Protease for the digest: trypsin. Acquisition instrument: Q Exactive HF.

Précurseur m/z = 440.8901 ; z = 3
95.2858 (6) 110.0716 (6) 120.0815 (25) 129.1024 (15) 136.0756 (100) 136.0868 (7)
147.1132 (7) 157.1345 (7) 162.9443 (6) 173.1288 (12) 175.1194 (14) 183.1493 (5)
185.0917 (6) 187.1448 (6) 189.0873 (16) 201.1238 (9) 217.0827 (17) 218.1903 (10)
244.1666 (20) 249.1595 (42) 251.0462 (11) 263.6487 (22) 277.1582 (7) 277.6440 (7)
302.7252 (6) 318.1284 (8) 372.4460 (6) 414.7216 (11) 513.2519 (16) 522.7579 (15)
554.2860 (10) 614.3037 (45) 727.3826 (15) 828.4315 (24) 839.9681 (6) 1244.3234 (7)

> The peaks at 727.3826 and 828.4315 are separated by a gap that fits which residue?
The residue matching the gap of 101.0489 is threonine (T), residue mass 101.0477.

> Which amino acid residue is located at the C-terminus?
That is arginine (R).

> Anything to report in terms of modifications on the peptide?
None to report.

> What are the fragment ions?
175.1194 → y1
513.2519 → y4
614.3037 → y5
727.3826 → y6
828.4315 → y7
414.7216 → y7++
522.7579 → y9++
277.1582 → b2
249.1595 → a2
173.1288 → int LS-CO
189.0873 → int TS
201.1238 → int LS
217.0827 → int SE
318.1284 → int SET
110.0716 → Imm-H
136.0756 → Imm-Y

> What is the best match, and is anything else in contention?
YLSETLTSHNR 0.99

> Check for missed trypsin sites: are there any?
Missed cleavages: none.

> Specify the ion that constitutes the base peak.
m/z 136.0756 is due to Imm-Y, that is, the immonium ion of tyrosine.

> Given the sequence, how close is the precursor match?
The calculated m/z equals 440.8896; accordingly, the error equals +1.1 ppm.